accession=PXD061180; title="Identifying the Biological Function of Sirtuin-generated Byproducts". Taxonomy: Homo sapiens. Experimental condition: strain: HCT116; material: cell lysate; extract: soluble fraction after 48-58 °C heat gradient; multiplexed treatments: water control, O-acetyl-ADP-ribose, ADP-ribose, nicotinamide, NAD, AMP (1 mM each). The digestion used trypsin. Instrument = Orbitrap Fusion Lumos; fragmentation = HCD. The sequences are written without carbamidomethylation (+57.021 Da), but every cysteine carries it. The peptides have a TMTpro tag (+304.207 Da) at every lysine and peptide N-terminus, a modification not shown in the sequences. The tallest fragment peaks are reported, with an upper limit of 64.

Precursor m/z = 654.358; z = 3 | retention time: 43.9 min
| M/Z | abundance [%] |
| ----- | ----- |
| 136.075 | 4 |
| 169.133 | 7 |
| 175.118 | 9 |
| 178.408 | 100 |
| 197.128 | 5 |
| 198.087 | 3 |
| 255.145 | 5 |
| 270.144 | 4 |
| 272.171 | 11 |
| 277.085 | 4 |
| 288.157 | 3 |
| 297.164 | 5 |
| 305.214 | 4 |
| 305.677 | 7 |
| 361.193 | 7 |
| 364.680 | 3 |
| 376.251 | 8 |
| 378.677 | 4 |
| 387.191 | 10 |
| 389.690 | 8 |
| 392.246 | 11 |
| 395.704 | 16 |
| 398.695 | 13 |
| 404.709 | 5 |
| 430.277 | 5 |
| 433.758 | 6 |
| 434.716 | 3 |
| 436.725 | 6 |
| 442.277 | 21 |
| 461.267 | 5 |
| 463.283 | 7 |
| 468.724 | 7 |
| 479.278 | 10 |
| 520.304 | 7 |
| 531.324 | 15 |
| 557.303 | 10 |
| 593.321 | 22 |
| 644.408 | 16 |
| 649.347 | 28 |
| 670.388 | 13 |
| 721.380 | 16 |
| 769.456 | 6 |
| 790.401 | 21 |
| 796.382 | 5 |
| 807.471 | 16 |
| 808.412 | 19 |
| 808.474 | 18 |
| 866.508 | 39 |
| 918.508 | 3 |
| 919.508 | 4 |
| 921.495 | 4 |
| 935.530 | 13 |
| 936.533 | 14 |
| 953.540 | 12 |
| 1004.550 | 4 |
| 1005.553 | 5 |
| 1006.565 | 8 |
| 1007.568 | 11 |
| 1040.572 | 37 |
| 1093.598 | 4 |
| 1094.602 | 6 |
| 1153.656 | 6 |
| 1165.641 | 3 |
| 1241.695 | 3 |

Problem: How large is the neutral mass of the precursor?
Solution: A neutral mass of 1960.052 Da follows from (m/z − 1.00728) × 3.

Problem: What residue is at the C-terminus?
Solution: Arginine (R)

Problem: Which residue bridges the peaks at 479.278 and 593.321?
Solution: The spacing comes out at 114.043. That corresponds to asparagine (N), residue mass 114.043.

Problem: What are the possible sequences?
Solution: SSNQSISSPVLDAVPR (99%)

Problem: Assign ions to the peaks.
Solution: int. PV-CO at 169.133; y1 at 175.118; int. PV at 197.128; y2-NH3 at 255.145; int. SIS-H2O at 270.144; y2 at 272.171; int. SIS at 288.157; tag ion at 305.214; b1 at 392.246; y8++ at 433.758; y4 at 442.277; b2-H2O at 461.267; b2 at 479.278; y5 at 557.303; b3 at 593.321; y6 at 670.388; b4 at 721.380; y7 at 769.456; b5-H2O at 790.401; b5 at 808.412; y8 at 866.508; b6 at 921.495; y9-H2O at 935.530; y9-H2O 13C at 936.533; y9 at 953.540; y10 at 1040.572; y11 at 1153.656

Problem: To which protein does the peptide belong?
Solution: Serine/arginine repetitive matrix protein 2 (SRRM2, Q9UQ35), residues 1397 to 1412.

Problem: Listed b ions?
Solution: b1, b2, b3, b4, b5 and b6.

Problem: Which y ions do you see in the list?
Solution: y1, y2, y4, y5, y6, y7, y8, y9, y10 and y11.